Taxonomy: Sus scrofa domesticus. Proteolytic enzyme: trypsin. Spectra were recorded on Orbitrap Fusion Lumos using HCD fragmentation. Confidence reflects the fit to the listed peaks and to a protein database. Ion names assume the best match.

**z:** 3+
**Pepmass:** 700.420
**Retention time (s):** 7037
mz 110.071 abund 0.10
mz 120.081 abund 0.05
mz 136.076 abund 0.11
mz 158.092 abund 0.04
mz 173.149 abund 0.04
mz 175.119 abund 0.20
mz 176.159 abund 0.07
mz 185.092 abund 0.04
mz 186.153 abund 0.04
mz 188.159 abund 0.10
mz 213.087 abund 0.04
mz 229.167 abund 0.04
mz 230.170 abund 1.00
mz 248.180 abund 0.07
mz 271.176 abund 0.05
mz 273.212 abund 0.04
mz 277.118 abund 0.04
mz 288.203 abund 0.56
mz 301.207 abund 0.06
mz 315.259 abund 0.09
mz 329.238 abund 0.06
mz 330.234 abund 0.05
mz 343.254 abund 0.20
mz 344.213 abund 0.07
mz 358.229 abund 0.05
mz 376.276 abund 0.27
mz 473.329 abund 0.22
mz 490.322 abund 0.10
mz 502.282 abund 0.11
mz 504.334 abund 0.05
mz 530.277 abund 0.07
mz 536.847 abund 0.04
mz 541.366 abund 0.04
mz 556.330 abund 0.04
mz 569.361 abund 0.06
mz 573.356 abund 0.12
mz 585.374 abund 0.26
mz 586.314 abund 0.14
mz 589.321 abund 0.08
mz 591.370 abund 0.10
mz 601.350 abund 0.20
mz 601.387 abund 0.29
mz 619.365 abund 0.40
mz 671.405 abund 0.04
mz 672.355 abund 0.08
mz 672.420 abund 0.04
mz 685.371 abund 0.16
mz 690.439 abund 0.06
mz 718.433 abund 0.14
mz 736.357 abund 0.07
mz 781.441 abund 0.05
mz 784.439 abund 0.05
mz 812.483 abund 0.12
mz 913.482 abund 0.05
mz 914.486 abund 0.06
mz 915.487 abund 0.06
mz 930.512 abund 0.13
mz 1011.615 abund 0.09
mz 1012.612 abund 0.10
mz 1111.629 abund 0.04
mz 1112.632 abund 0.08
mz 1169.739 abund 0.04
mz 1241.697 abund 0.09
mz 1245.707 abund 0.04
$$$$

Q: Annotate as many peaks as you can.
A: 376.276 (y1 +K(tmt)), 504.334 (y2 +Q), 601.387 (y3 +P), 536.847 (y5(2+) +NK(tmt)), 1169.739 (y6 +P), 585.374 (y6(2+)), 343.254 (b1 +(tmt)-L), 490.322 (b2 +F), 619.365 (b3 +E), 718.433 (b4 +V), 930.512 (b6 +PD), 601.350 (b3-H2O), 315.259 (a1), 591.370 (a3), 690.439 (a4), 569.361 (internal PNK(tmt)), 781.441 (internal PDPNK(tmt)), 120.081 (Imm-F), 230.170 (cleaved tag)

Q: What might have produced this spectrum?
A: (tmt)-LFEVPDPNK(tmt)PQK(tmt)
Confidence: firm
Other candidates: none in contention

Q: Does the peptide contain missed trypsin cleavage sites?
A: It has none.

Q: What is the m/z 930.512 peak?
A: Ion: b6. m/z: 930.512. Corresponds to the first 6 residues (LFEVPD), charge 1+.